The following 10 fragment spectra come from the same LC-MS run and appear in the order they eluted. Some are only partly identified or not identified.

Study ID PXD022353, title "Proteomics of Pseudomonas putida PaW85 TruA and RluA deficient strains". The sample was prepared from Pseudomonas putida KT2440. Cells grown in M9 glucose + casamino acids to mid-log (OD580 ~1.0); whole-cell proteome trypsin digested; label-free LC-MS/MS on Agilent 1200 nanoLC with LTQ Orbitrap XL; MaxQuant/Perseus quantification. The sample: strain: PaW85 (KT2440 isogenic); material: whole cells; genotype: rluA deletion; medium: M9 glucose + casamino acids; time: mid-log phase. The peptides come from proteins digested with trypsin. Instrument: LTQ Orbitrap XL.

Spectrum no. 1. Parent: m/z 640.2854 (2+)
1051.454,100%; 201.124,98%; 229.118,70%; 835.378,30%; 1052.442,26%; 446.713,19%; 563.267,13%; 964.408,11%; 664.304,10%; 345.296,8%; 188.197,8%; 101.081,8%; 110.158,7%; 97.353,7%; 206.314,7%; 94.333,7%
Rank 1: VESEGNTTEGEK (fairly confident, 90%)
Species: Pseudomonas putida
Labelled peaks: 563.267 (y5); 664.304 (y6); 835.378 (y8); 964.408 (y9); 1051.454 (y10); 229.118 (b2); 201.124 (a2)

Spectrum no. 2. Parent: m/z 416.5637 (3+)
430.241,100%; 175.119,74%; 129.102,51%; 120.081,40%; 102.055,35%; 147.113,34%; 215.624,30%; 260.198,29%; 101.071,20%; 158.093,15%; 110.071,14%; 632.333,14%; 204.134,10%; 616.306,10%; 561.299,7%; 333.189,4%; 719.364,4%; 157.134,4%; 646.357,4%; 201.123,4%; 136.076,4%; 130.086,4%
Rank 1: KVYIQGEPSAR (fairly confident, 90%)
Species: Pseudomonas putida
Labelled peaks: 175.119 (y1); 333.189 (y3); 430.241 (y4); 215.624 (y4(2+)); 616.306 (y6); 158.093 (y1-NH3); 101.071 (Q immonium); 102.055 (E immonium); 136.076 (Y immonium)

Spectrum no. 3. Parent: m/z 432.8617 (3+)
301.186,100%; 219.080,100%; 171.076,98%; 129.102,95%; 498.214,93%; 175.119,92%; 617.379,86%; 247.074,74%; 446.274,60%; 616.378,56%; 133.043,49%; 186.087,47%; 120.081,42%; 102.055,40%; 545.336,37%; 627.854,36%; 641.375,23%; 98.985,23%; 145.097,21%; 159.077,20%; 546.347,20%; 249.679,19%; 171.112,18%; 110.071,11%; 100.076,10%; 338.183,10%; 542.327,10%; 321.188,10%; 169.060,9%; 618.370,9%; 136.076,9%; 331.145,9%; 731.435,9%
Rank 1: VAC[Carbamidomethyl]PEEIC[Carbamidomethyl]YR (confident, 99%)
Species: Pseudomonas putida
Labelled peaks: 175.119 (y1); 338.183 (y2); 498.214 (y3); 171.112 (b2); 331.145 (b3); 102.055 (E immonium); 133.043 (C(cam) immonium); 136.076 (Y immonium)

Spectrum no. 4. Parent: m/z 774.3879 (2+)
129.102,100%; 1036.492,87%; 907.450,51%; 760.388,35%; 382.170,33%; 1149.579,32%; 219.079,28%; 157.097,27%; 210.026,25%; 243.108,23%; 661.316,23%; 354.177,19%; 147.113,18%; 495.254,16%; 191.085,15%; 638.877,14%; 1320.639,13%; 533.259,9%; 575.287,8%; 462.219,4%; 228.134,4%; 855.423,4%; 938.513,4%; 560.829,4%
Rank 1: GVAGNIEFVQADAEK (confident, 99%)
Species: Pseudomonas putida
Labelled peaks: 147.113 (y1); 462.219 (y4); 533.259 (y5); 661.316 (y6); 760.388 (y7); 907.450 (y8); 1036.492 (y9); 1149.579 (y10); 575.287 (y10(2+)); 1320.639 (y12); 157.097 (b2); 228.134 (b3); 382.170 (b5-NH3); 495.254 (b6-NH3); 129.102 (a2); 243.108 (int(AGN))

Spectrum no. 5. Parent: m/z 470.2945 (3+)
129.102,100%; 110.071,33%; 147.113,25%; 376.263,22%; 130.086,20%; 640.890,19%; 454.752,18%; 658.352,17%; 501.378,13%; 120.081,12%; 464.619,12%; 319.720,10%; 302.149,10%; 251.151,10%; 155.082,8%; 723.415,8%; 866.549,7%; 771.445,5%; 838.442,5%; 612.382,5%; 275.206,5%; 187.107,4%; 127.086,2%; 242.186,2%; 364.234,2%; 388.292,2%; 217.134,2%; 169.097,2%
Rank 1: KGPFIDLHLLKK (confident, 99%)
Species: Pseudomonas putida
Labelled peaks: 147.113 (y1); 275.206 (y2); 388.292 (y3); 501.378 (y4); 319.720 (y5(2+)); 376.263 (y6(2+)); 866.549 (y7); 612.382 (y10(2+)); 640.890 (y11(2+)); 658.352 (b6); 771.445 (b7); 454.752 (b8(2+)); 129.102 (y1-H2O); 130.086 (y1-NH3); 169.097 (b2-NH3); 464.619 (precursor-NH3(3+)); 127.086 (int(GP-CO)); 155.082 (int(GP)); 242.186 (int(LK)); 251.151 (int(LH)); 302.149 (int(GPF)); 364.234 (int(LHL)); 110.071 (H immonium); 120.081 (F immonium)

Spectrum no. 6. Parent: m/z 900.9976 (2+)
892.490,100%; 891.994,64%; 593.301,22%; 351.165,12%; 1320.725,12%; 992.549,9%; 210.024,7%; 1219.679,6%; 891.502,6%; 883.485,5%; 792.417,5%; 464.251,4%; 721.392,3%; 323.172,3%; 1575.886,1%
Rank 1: QPAALTNLTGLKPTYGR (fairly confident, 90%)
Species: Pseudomonas putida
Labelled peaks: 593.301 (y5); 721.392 (y6); 891.502 (y8); 992.549 (y9); 1219.679 (y11); 1320.725 (y12); 1575.886 (y15); 351.165 (b4-NH3); 464.251 (b5-NH3); 792.417 (b8-NH3); 891.994 (precursor-H2O(2+)); 892.490 (precursor-NH3(2+))

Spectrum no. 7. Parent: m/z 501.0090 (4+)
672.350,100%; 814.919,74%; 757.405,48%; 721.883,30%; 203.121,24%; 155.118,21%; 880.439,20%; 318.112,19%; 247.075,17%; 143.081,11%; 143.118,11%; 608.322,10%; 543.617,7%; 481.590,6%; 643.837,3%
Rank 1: AAVMDAVGAHFRPEFINR (fairly confident, 90%)
Species: Pseudomonas putida
Labelled peaks: 608.322 (y9(2+)); 643.837 (y10(2+)); 672.350 (y11(2+)); 721.883 (y12(2+)); 481.590 (y12(3+)); 757.405 (y13(2+)); 814.919 (y14(2+)); 543.617 (y14(3+)); 880.439 (y15(2+)); 143.081 (b2); 247.075 (int(MD)); 318.112 (int(MDA))

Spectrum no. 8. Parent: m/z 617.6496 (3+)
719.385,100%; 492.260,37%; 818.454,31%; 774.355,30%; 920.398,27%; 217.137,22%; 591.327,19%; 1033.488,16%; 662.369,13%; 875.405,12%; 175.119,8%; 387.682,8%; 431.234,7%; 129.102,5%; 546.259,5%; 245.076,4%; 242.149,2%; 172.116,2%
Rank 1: MKSESIDEIVGAVSVMR (fairly confident, 90%)
Species: Pseudomonas putida
Labelled peaks: 175.119 (y1); 492.260 (y4); 591.327 (y5); 662.369 (y6); 719.385 (y7); 818.454 (y8); 920.398 (b8); 1033.488 (b9); 245.076 (int(DE))

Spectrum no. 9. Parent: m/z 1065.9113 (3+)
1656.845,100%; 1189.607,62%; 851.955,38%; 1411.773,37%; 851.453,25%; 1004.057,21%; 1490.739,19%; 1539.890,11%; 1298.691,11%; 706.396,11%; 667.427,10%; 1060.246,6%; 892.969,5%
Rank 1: LRVQAVQQFGGNIKPEQLPVELFEEQAK (tentative, 60%)
Labelled peaks: 1189.607 (y10); 1656.845 (y14); 892.969 (y15(2+)); 667.427 (b6); 1298.691 (b12); 1411.773 (b13); 706.396 (b13(2+)); 1539.890 (b14); 1004.057 (b18(2+)); 1060.246 (precursor-NH3(3+))

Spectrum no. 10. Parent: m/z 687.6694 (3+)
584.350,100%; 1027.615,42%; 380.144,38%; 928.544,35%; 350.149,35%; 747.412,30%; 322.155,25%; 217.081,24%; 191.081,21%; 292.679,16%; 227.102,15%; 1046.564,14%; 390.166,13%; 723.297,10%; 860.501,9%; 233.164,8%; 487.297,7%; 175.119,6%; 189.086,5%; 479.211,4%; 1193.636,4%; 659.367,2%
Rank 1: SEYVPEYFGELYPALQR (confident, 99%)
Species: Pseudomonas putida
Labelled peaks: 175.119 (y1); 487.297 (y4); 584.350 (y5); 292.679 (y5(2+)); 747.412 (y6); 860.501 (y7); 1046.564 (y9); 1193.636 (y10); 217.081 (b2); 380.144 (b3); 479.211 (b4); 189.086 (a2); 227.102 (int(PE)); 390.166 (int(PEY)); 723.297 (int(PEYFGE))